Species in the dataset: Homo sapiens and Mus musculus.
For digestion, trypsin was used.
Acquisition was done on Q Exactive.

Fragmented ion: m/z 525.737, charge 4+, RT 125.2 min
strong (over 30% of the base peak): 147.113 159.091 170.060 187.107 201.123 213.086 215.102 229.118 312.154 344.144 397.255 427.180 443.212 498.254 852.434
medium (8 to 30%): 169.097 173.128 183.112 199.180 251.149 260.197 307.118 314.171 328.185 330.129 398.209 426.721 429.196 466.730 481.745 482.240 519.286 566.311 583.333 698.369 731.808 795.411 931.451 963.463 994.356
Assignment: VDIDVPDVDVQGPDWHLK and an iron(III) ion in place of three protons (+52.911 Da), position not fixed by the fragments (0.90)
Source protein: Neuroblast differentiation-associated protein AHNAK (AHNAK, Q09666)
Taxon: Homo sapiens
Matched peaks:
147.113  y1
260.197  y2
397.255  y3
583.333  y4
795.411  y6
398.209  y6^2+
852.434  y7
426.721  y7^2+
215.102  b2
328.185  b3
443.212  b4
566.311  y4-NH3
963.463  y8-NH3
481.745  y8-H2O^2+
482.240  y8-NH3^2+
187.107  a2
201.123  internal DI-CO
213.086  internal PD
229.118  internal DI
251.149  internal HL
312.154  internal DVP
314.171  internal VDV
344.144  internal DID
159.091  Imm-W